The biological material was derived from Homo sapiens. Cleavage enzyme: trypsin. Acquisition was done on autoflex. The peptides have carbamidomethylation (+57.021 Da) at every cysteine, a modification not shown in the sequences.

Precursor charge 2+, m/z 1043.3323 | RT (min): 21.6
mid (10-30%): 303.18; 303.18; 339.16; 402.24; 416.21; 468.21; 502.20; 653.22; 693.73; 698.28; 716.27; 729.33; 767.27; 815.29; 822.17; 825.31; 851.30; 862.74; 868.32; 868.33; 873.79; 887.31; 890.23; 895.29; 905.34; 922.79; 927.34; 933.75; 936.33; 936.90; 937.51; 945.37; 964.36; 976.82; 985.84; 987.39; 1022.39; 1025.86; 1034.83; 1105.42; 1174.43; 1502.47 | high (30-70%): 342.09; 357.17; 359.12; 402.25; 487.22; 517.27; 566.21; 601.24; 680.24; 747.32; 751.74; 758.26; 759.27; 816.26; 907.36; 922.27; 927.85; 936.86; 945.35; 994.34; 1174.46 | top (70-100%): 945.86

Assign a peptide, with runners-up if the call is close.
ELNEDDS(+79.97)T(+79.97)DCDDDVQR
ID confidence: 99%

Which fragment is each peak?
m/z 303.18: y2
m/z 339.16: b3-H2O
m/z 357.17: b3
m/z 402.25: y3
m/z 468.21: b4-H2O
m/z 517.27: y4
m/z 601.24: b5
m/z 716.27: b6
m/z 747.32: y6
m/z 751.74: y12-H3PO4++
m/z 816.26: y13-H3PO4++
m/z 907.36: y7
m/z 922.27: y14++
m/z 994.34: precursor-H3PO4++
m/z 1022.39: y8
m/z 1034.83: precursor-NH3++
m/z 1105.42: y9-H3PO4
m/z 1502.47: y12-H3PO4

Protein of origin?
E3 ubiquitin-protein ligase RNF139 (RNF139, Q8WU17), residues 628 to 643.

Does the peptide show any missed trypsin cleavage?
It has none.

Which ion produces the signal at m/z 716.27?
That's b6 at m/z 716.27, in other words the first 6 residues (ELNEDD), charge 1+.